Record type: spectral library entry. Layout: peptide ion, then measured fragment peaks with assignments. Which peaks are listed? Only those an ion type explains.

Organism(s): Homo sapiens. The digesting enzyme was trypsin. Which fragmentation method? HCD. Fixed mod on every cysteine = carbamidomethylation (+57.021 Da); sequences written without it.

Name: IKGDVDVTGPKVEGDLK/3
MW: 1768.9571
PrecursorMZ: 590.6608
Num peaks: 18
129.102 100 y1-H2O
130.086 11 y1-NH3
147.113 19 y1
225.159 1 b2-NH3
242.186 6 b2
256.129 2 internal TGP
260.197 30 y2
272.124 4 internal GDV
283.176 4 internal GPK
387.151 6 internal GDVD
397.208 1 b4-NH3
432.246 2 y4
561.288 4 y5
660.352 1 y6
764.894 1 y15 2+
885.494 2 y8
942.526 6 y9
1043.570 7 y10
Confidence: very high, 99%

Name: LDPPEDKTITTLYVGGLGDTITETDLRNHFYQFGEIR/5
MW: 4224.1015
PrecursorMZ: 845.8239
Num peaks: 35
120.081 17 immonium F
136.075 62 immonium Y
187.144 13 internal TI-CO
201.122 22 a2
215.138 12 internal TI
229.117 23 b2
235.143 24 internal YV-CO
263.138 12 internal YV
288.201 23 y2
597.307 15 b11-H2O 2+
606.307 13 b11 2+
621.324 23 y5
654.350 11 b12-NH3 2+
781.406 13 y12-H2O 2+
790.408 25 y12 2+
804.717 25 y20 3+
842.416 14 y21 3+
861.416 23 y22 3+
880.428 100 y23 3+
898.432 16 y14 2+
912.448 18 y7
913.454 50 y24 3+
962.970 16 y15 2+
967.812 32 y25 3+
1004.982 16 y16-NH3 2+
1013.491 58 y16 2+
1013.988 82 y16 2+ isotope
1070.027 25 y17 2+
1070.533 36 y17 2+ isotope
1120.555 29 y18 2+
1178.071 15 y19 2+
1178.566 25 y9-H2O
1206.586 52 y20 2+
1320.147 28 y23 2+
1320.644 57 y23 2+ isotope
Confidence: very high, 99%

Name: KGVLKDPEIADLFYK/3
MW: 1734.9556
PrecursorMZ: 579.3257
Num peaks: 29
120.081 91 immonium F
129.102 89 y1-H2O
130.087 12 y1-NH3
136.076 100 immonium Y
147.113 38 y1
199.107 10 internal PE-CO
227.102 28 internal PE
242.186 9 internal LK
300.154 12 internal IAD
310.176 46 y2
321.203 15 b6 2+
376.187 8 internal DLF
434.251 26 b8 2+
457.245 13 y3
548.292 9 y9 2+
548.790 10 y9 2+ isotope
570.329 12 y4
573.650 12 precursor-NH3 3+
583.825 33 b11 2+
623.390 8 b6-H2O
640.364 8 b12 2+
640.868 9 b12 2+ isotope
641.397 10 b6
685.356 11 y5
756.393 49 y6
804.435 12 y14 2+
867.497 9 b8
869.474 50 y7
1095.568 15 y9
Confidence: very high, 99%